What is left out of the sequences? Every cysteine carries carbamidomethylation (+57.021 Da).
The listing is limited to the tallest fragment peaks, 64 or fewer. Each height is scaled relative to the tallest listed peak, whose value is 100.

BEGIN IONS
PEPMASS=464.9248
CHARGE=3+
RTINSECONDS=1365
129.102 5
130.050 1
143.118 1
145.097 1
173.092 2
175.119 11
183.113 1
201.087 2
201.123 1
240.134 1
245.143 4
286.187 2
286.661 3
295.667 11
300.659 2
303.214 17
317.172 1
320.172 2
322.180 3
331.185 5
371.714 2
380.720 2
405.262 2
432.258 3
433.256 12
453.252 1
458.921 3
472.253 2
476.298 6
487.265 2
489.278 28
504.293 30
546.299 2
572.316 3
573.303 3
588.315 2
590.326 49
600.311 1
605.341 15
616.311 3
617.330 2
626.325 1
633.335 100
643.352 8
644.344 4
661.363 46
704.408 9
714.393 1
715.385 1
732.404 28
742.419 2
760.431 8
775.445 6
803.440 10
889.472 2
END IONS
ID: RYLAEVATGEKR, probability 99%
Mods: none
Formula: C60H101N19O19
Theoretical neutral mass: 1391.7521 Da
Share of listed intensity explained: 94%
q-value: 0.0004
Species: Homo sapiens
Measured neutral mass: 1391.753 Da
Specificity: one end was not made by the enzyme
Order not shown by the fragments: R1-Y2
Annotated peaks:
145.097	internal AT-CO
173.092	internal AT
175.119	y1+
201.087	internal AE
245.143	y4++
286.187	y2-NH3+
286.661	y5-H2O++
295.667	y5++
303.214	y2+
317.172	b5++
320.172	b2+
322.180	y6-H2O++
331.185	y6++
371.714	y7-H2O++
380.720	y7++
405.262	a3+
432.258	y3+
433.256	b3+
458.921	precursor-H2O+++
472.253	y4-NH3+
476.298	a4+
487.265	b4-NH3+
489.278	y4+
504.293	b4+
572.316	y5-H2O+
573.303	y5-NH3+
590.326	y5+
605.341	a5+
616.311	b5-NH3+
633.335	b5+
643.352	y6-H2O+
661.363	y6+
704.408	a6+
714.393	b6-H2O+
732.404	b6+
742.419	y7-H2O+
760.431	y7+
775.445	a7+
803.440	b7+
889.472	y8+

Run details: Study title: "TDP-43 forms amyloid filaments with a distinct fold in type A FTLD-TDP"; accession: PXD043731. Organism: Homo sapiens. The study determines cryo-EM structures of assembled TDP-43 filaments from prefrontal cortex of individuals with type A FTLD-TDP. Mass spectrometry of the sarkosyl-insoluble, pronase-treated filament fraction was used to identify post-translational modifications of assembled TDP-43. The two runs are STAGE-tip fractions of chymotryptic digests; there is no control group. Digest: chymotrypsin. Instrument: Orbitrap Eclipse, HCD.